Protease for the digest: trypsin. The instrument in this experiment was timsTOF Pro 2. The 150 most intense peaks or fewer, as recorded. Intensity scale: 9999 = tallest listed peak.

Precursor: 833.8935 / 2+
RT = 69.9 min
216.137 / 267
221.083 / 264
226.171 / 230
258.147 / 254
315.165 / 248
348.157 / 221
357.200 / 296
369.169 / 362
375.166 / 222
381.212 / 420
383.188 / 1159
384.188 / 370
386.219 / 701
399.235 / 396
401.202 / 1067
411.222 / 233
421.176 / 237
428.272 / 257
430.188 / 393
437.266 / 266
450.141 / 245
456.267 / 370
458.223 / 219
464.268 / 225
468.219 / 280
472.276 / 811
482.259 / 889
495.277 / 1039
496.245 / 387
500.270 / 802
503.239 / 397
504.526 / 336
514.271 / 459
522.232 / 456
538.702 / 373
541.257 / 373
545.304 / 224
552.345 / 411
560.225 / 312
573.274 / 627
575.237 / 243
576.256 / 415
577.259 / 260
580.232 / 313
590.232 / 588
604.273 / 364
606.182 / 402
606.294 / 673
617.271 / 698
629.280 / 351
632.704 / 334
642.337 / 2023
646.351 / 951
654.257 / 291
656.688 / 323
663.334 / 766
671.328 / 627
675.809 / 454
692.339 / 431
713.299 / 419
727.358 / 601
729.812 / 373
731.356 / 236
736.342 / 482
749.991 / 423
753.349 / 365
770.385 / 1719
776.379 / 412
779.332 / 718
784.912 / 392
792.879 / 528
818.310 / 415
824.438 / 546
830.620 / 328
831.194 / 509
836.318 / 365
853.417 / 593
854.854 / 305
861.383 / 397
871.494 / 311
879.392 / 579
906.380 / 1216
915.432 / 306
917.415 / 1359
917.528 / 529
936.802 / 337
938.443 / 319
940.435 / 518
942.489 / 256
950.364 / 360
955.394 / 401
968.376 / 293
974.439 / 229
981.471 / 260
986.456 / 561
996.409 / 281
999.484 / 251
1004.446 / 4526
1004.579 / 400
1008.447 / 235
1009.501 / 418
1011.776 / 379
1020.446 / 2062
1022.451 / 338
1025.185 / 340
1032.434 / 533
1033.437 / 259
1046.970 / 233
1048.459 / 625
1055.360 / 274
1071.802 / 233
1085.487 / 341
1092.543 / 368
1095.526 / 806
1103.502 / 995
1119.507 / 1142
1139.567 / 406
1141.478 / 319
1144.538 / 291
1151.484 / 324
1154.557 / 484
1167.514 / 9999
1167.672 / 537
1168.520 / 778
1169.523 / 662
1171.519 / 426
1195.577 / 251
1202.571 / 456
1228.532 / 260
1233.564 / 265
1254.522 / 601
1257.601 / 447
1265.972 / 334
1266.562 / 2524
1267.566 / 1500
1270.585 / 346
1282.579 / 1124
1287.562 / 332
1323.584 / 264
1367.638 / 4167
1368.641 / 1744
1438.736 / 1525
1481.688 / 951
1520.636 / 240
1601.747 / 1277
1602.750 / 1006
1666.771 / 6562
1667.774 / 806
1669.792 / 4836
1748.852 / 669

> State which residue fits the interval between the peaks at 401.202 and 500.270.
Delta = 99.068; match: valine (V) (residue mass 99.068).

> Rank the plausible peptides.
EGITVYSM[Oxidation]QFGGYAK (confidence 99%)

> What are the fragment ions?
- 381.21: y3+
- 770.39: y7+
- 917.42: y8+
- 1004.45: y9+
- 1167.51: y10+
- 1367.64: y12+
- 401.20: b4+
- 500.27: b5+
- 663.33: b6+
- 753.35: y7-NH3+
- 853.42: y8-CH4SO+
- 675.81: y12-NH3++
- 383.19: b4-H2O+
- 482.26: b5-H2O+
- 879.39: b8-H2O+
- 472.28: a5+
- 1666.77: prec+
- 384.19: b4-H2O+ isotope
- 1168.52: y10+ isotope
- 1169.52: y10+ 2nd isotope
- 1368.64: y12+ isotope
- 1667.77: prec+ isotope

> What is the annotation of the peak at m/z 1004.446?
m/z 1004.446 is labelled y9+, which refers to the last 9 residues (SMQFGGYAK), charge 1+.

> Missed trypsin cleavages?
None were missed.

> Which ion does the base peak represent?
You are looking at y10+ at m/z 1167.514, which corresponds to the last 10 residues (YSMQFGGYAK), charge 1+.

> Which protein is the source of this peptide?
Heme-binding protein 1 (HEBP1, Q9NRV9), residues 126 to 140.